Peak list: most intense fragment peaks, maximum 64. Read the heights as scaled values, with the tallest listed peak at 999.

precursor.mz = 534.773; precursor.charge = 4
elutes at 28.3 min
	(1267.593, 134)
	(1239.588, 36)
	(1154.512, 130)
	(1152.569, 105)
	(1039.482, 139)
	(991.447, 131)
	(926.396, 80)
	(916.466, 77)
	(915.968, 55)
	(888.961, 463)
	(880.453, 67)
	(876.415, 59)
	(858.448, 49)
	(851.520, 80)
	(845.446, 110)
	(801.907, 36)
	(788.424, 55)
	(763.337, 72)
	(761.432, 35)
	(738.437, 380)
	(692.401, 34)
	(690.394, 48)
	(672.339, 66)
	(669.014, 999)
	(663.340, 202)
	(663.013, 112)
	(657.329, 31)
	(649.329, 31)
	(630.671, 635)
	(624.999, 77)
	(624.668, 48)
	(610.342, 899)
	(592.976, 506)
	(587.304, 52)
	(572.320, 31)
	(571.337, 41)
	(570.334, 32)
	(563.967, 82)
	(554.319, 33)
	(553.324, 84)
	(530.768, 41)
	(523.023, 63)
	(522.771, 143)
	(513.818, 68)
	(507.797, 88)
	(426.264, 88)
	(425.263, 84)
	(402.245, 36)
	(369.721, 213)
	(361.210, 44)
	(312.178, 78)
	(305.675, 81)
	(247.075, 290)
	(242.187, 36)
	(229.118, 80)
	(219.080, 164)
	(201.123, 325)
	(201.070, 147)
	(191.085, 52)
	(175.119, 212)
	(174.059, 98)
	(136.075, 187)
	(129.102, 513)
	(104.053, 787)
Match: MDLSNFREEYLKGQLHR
Estimated probability: 99%
Not ruled out: nothing close
Modified residues: none | Formula: C93H146N28O28S | Matched intensity: 70% | Backbone bonds with an ion: 14 of 16 | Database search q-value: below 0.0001 | Source protein: Pyridoxamine 5'-phosphate oxidase (Amuc_1262, B2URK2) | Position in protein: 1-17 | Organism: Akkermansia muciniphila | Neutral mass: 2135.063 Da
Peak labels: M immonium (104.053), Y immonium (136.075), y1 (175.119), internal-LS (201.123), a2 (219.080), internal-DL (229.118), internal-LK (242.187), b2 (247.075), y5++ (305.675), y2 (312.178), y6-NH3++ (361.210), y6++ (369.721), y3 (425.263), y7++ (426.264), y8++ (507.797), y4 (553.324), y13+++ (563.967), y9++ (572.320), y14+++ (592.976), y5 (610.342), y15+++ (630.671), y16+++ (669.014), y6 (738.437), y12++ (788.424), y13++ (845.446), y7 (851.520), y14-NH3++ (880.453), y14++ (888.961)

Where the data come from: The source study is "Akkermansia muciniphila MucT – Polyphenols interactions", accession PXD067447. Biological source: Akkermansia muciniphila ATCC BAA-835. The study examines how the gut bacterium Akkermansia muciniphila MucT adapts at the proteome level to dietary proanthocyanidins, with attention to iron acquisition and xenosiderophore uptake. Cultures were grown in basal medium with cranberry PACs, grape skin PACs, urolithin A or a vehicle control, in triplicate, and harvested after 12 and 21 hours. Sample details: strain: MucT (ATCC BAA-835); material: cells; medium: basal medium; treatment: vehicle control; time: 21 h. Digested with trypsin. Setup: Orbitrap Exploris 480, HCD.